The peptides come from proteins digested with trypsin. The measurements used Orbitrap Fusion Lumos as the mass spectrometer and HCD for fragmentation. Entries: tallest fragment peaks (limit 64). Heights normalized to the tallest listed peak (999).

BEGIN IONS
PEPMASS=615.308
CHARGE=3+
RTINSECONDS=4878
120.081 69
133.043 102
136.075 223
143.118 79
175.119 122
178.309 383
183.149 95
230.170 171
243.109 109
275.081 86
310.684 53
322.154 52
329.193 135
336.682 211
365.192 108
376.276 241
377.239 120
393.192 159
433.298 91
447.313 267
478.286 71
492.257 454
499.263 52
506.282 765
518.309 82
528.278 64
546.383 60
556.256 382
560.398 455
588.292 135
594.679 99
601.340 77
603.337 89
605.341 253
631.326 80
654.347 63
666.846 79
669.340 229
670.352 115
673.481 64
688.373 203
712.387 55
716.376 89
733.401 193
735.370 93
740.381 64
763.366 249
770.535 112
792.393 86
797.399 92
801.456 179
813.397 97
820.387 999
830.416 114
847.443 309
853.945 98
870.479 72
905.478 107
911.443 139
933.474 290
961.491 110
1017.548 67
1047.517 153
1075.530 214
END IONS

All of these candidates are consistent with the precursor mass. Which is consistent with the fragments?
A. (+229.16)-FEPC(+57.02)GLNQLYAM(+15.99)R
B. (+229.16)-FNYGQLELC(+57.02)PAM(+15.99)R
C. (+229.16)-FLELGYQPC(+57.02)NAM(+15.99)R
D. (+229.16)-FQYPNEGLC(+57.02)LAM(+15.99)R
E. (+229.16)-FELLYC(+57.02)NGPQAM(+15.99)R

Which one? A, (+229.16)-FEPC(+57.02)GLNQLYAM(+15.99)R. Match counts for b and y ions: 14 for A, 6 for B, 4 for C, 5 for D and 5 for E.

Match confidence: 0.99
Fragment ions: imm(F) = 120.08, imm(C(cam)) = 133.04, imm(Y) = 136.08, y(1) = 175.12, whole tag = 230.17, y(2) = 322.15, y(3)-CH4SO = 329.19, b(1) = 377.24, y(3) = 393.19, a(2) = 478.29, y(4)-CH4SO = 492.26, b(2) = 506.28, y(4) = 556.26, b(3) = 603.34, y(5)-CH4SO = 605.34, y(5) = 669.34, y(6)-CH4SO = 733.40, a(4) = 735.37, b(4) = 763.37, a(5) = 792.39, y(6) = 797.40, b(5) = 820.39, y(7)-CH4SO = 847.44, a(6) = 905.48, y(7) = 911.44, b(6) = 933.47, y(9)-CH4SO = 1017.55, b(7) = 1047.52
Looks chimeric with: (+229.16)-ELESIC(+57.02)NPIIAK(+229.16) [z=3] - y(1) = 376.28, y(2) = 447.31, y(3) = 560.40, b(3) = 601.34, y(4) = 673.48, b(4) = 688.37, y(5) = 770.54, b(5) = 801.46, b(6) = 961.49, b(7) = 1075.53